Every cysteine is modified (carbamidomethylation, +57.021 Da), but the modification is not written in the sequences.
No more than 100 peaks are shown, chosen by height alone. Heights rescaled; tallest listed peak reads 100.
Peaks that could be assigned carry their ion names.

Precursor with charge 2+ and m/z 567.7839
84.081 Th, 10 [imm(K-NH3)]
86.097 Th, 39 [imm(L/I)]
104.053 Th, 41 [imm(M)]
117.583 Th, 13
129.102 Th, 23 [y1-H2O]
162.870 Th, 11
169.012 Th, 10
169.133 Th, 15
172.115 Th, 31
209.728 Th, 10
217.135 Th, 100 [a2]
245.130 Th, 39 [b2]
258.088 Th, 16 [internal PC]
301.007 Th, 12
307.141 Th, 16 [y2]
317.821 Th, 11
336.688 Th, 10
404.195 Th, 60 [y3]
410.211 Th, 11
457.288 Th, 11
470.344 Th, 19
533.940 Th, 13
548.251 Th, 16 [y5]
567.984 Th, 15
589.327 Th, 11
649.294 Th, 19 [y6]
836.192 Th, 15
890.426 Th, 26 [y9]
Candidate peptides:
* MLAGLTGSPCK - confident
Modifications: only the fixed ones
Chemical formula: C47H83N13O15S2
Calculated mass: 1133.5573 Da
Intensity explained: 65%
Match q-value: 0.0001
Protein: Putative UDP-glucose 4-epimerase (NITMOv2_4165, A0A0K2GHX0)
Residues: 248-258
Protein's organism: Nitrospira moscoviensis
Measured neutral mass: 1133.553 Da
Residues whose order the peaks leave open: M1-L2, A3-L5, G7-S8, C10-K11

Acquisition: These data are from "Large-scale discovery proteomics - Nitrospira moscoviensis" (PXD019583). The sample is from Nitrospira moscoviensis. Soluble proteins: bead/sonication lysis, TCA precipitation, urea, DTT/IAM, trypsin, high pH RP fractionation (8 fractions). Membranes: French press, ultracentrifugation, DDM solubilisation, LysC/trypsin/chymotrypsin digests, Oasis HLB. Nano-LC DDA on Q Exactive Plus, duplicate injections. Experimental condition: run type: fraction series; strain: M-1; genome: NZ_CP011801.1; material: cells; medium: NOB mineral salts medium with nitrite; setting: membrane bioreactor, steady state; extract: soluble protein fraction, high pH reversed-phase fractionated; fraction: high pH fraction 7. Protease: trypsin.